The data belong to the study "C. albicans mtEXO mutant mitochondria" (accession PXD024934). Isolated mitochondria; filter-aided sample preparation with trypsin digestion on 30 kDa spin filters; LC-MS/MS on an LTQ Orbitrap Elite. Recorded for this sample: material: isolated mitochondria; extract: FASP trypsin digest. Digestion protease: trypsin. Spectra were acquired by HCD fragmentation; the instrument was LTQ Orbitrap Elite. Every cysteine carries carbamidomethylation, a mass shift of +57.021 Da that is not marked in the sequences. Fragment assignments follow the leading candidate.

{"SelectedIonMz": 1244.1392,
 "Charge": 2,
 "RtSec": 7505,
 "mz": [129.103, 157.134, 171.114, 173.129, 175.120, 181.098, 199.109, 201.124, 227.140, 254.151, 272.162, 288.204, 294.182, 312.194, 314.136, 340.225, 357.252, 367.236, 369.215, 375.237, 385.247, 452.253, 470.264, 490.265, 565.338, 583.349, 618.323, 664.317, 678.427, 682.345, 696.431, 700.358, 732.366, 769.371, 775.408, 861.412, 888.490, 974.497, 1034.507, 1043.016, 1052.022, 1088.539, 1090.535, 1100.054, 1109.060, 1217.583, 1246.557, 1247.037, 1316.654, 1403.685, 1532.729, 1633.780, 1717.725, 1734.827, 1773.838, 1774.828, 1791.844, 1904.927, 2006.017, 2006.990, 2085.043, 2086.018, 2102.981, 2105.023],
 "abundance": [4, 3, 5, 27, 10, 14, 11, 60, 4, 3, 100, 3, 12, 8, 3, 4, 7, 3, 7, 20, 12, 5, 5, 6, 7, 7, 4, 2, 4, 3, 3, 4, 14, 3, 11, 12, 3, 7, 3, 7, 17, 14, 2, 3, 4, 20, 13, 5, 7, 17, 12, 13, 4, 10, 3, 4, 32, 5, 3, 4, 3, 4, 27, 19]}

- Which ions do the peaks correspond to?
  175.120	y1
288.204	y2
375.237	y3
490.265	y4
618.323	y5
732.366	y6
861.412	y7
974.497	y8
1088.539	y9
1217.583	y10
1316.654	y11
1403.685	y12
1532.729	y13
1633.780	y14
1734.827	y15
1791.844	y16
1904.927	y17
1052.022	y19++
201.124	b2
272.162	b3
385.247	b4
583.349	b6
696.431	b7
1773.838	y16-H2O
1774.828	y16-NH3
2086.018	y19-NH3
1043.016	y19-H2O++
1100.054	y20-NH3++
254.151	b3-H2O
367.236	b4-H2O
565.338	b6-H2O
678.427	b7-H2O
173.129	a2
357.252	a4
171.114	internal-LG
181.098	internal-PT-H2O
199.109	internal-PT
294.182	internal-LPT-H2O
312.194	internal-LPT
369.215	internal-PTLG
470.264	internal-PTLGT

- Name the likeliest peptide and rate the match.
  SLALPTLGTTESVENLENQDSLR
Match confidence: secure

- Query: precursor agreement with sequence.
  Using the theoretical m/z of 1244.1323, one obtains an error of +5.6 ppm.

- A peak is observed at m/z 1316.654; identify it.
  The ion y11 gives the peak at m/z 1316.654; it corresponds to the last 11 residues (VENLENQDSLR), charge 1+.

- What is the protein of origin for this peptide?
  Cytochrome b-c1 complex reductase subunit, mitochondrial (COR1, A0A1D8PP59), residues 159 to 181.